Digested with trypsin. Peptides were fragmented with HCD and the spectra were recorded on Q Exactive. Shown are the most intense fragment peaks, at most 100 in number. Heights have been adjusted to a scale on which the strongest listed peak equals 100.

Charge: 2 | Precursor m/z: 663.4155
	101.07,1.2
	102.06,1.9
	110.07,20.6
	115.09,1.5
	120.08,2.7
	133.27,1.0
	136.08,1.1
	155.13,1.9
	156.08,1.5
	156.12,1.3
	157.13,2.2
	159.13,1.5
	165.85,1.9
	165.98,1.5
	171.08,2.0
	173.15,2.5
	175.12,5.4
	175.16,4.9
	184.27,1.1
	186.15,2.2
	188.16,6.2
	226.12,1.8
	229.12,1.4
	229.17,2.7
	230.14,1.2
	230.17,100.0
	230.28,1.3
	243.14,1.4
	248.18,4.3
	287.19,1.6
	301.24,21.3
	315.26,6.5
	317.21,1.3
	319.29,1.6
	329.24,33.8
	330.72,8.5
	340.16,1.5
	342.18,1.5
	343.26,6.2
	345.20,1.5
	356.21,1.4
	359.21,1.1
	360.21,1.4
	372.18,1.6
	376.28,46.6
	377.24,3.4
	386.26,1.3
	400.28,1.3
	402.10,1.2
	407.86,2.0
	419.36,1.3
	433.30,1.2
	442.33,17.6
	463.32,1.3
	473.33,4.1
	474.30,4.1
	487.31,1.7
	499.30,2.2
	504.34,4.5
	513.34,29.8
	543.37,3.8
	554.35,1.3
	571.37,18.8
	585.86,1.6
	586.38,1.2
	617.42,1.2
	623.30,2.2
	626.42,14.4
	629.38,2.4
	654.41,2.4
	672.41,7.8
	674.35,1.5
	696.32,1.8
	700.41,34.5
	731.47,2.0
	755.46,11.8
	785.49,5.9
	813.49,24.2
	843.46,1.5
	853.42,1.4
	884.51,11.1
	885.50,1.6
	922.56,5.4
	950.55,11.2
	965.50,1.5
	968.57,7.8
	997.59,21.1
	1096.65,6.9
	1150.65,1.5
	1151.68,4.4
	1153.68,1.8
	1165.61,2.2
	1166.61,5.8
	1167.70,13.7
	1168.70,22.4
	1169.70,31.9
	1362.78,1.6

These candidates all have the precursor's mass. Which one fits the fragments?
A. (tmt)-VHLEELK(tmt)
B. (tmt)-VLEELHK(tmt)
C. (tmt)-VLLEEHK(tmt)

Best fit: B

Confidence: 0.99
Peak annotations: 102.06 is imm. E; 110.07 is imm. H; 230.17 is whole tag; 243.14 is internal LE; 301.24 is a1; 329.24 is b1; 376.28 is y1; 442.33 is b2; 499.30 is y6^2+; 513.34 is y2; 543.37 is a3; 571.37 is b3; 626.42 is y3; 654.41 is p-H2O^2+; 700.41 is b4; 755.46 is y4; 813.49 is b5; 884.51 is y5; 922.56 is a6; 950.55 is b6; 997.59 is y6